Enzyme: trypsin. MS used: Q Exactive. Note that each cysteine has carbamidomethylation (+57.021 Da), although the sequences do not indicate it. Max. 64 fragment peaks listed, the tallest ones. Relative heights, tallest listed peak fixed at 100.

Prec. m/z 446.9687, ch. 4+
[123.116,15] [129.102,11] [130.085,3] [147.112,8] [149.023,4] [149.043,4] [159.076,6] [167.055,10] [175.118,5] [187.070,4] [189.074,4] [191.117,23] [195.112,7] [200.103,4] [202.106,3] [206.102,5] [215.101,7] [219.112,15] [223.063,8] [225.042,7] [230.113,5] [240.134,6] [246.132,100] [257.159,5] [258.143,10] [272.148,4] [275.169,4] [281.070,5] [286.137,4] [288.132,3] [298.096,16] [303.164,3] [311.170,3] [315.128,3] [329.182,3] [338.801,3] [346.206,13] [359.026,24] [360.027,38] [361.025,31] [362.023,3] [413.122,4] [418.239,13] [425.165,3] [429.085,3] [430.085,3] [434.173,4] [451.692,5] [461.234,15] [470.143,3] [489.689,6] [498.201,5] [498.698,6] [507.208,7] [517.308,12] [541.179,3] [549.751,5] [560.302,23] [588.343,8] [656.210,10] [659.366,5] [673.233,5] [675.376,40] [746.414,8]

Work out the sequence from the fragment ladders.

The precursor m/z of 446.9687 at charge 4+ translates to a neutral mass of 1783.846 Da.

y ladder (C-terminus first), start = water + proton (19.018):
y1 147.112: +128.094 = K
y2 275.169: +128.057 = Q
y3 346.206: +71.037 = A
y4 461.234: +115.028 = D
y5 560.302: +99.068 = V
y6 659.366: +99.064 = V
Remainder from the last y ion to MH+: 1125.49 = an unresolved gap

Series: b; read from: N-terminus; start: a proton (1.007):
b2 298.096: +297.089 = a gap consistent with C(+57.02) + H
b3 413.122: +115.026 = D
b4 470.143: +57.021 = G
b5 541.179: +71.036 = A
b6 656.210: +115.031 = D

Given the precursor mass, the b ion at 656.210 and the y ion at 659.366 break bonds that are 470.28 apart: an unresolved gap

Partial sequence: {297.089}DGAD{470.28}VVDAQK.

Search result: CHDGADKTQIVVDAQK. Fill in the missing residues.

297.089 = C[+57.0215]H (calculated 297.090)
470.28 = KTQI (calculated 470.285)
The peptide's calculated mass is 1783.852 Da.

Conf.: 0.99
Peak identities:
* 147.112 = y1
* 275.169 = y2
* 346.206 = y3
* 461.234 = y4
* 560.302 = y5
* 659.366 = y6
* 298.096 = b2
* 413.122 = b3
* 470.143 = b4
* 541.179 = b5
* 656.210 = b6
* 507.208 = b9 2+
* 129.102 = y1-H2O
* 130.085 = y1-NH3
* 257.159 = y2-H2O
* 258.143 = y2-NH3
* 329.182 = y3-NH3
* 434.173 = b8-H2O 2+
* 498.201 = b9-H2O 2+
* 498.698 = b9-NH3 2+
* 286.137 = VDA internal
* 315.128 = DAQ internal